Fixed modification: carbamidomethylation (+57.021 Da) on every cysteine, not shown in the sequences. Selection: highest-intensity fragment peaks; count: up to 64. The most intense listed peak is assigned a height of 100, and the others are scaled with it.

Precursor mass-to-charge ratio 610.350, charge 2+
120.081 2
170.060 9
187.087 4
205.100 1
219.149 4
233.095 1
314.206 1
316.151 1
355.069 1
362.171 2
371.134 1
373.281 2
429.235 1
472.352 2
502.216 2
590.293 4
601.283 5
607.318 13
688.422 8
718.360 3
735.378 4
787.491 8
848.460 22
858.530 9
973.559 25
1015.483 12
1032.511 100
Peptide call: VFDAVTDVIIK
P(correct): 0.99
Calculated mass: 1218.6860 Da | Bonds covered: 6 of 10 | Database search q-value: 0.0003 | Specificity: one end was not made by the enzyme
Interpreted peaks: 373.281 is y3, 472.352 is y4, 688.422 is y6, 787.491 is y7, 858.530 is y8, 973.559 is y9, 362.171 is b3, 219.149 is a2, 316.151 is int. VTD, 429.235 is int. TDVI, 120.081 is Imm-F

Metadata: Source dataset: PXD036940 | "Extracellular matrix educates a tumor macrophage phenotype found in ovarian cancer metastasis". Sample organism: Homo sapiens. Recorded for this sample: clinical group: ovarian cancer metastasis; extract: ECM enrichment, urea solubilization, trypsin digest. The protease used was trypsin. MS/MS acquired on Q Exactive.